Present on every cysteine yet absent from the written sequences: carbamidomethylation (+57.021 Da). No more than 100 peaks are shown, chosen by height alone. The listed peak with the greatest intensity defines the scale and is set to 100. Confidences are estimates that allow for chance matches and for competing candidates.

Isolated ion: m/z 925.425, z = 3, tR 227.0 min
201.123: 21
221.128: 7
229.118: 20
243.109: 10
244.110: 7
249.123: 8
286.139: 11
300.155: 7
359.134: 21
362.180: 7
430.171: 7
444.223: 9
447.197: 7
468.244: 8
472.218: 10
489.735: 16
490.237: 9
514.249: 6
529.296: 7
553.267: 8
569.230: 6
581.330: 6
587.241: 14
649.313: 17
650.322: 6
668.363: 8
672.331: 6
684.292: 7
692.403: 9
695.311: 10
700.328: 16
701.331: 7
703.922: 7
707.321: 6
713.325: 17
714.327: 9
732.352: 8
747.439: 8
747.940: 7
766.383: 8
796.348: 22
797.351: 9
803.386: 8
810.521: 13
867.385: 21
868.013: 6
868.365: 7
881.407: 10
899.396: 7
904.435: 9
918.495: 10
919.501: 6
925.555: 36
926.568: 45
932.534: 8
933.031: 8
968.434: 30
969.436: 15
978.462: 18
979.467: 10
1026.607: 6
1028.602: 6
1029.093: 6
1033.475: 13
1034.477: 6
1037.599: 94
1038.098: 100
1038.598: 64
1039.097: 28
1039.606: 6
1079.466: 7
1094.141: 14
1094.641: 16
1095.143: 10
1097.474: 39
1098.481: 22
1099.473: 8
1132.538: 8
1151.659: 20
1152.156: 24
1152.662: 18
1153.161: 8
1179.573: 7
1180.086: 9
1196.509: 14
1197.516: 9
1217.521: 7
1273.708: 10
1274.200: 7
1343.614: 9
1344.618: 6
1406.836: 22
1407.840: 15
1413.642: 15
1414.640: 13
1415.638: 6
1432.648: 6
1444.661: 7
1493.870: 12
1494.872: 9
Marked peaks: 649.313 y7, 796.348 y8, 867.385 y9, 968.434 y10, 1097.474 y11, 1343.614 y13, 1444.661 y14, 243.109 b3, 447.197 b5, 1217.521 b12, 732.352 y8-64, 803.386 y9-64, 904.435 y10-64, 1033.475 y11-64, 1079.466 y11-18, 1132.538 y12-64, 430.171 b5-17, 713.325 b8-17, 899.396 b9-17, 1413.642 b14-18, 300.155 int(EGL), 650.322 y7 M+1, 714.327 b8-17 M+1, 797.351 y8 M+1, 969.436 y10 M+1, 1034.477 y11-64 M+1, 1098.481 y11 M+1, 1344.618 y13 M+1, 1414.640 b14-18 M+1, 1415.638 b14-18 M+2
Shortlist:
1) AGNFGPSVWDEGLTFVETAM(+15.99)SS(+27.99)GGSVK, 0.20
2) AGNFGPSVWDEGLTFVETAM(+15.99)SSGGS(+27.99)VK, 0.20
Positional isomers that this scan does not fully resolve.
Measured neutral mass: 2773.253 Da

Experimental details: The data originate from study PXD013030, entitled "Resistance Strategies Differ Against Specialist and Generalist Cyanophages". The sample: organism: Synechococcus; treatment: uninfected. Enzyme: trypsin. Peptides were fragmented with HCD and the spectra were recorded on Q Exactive.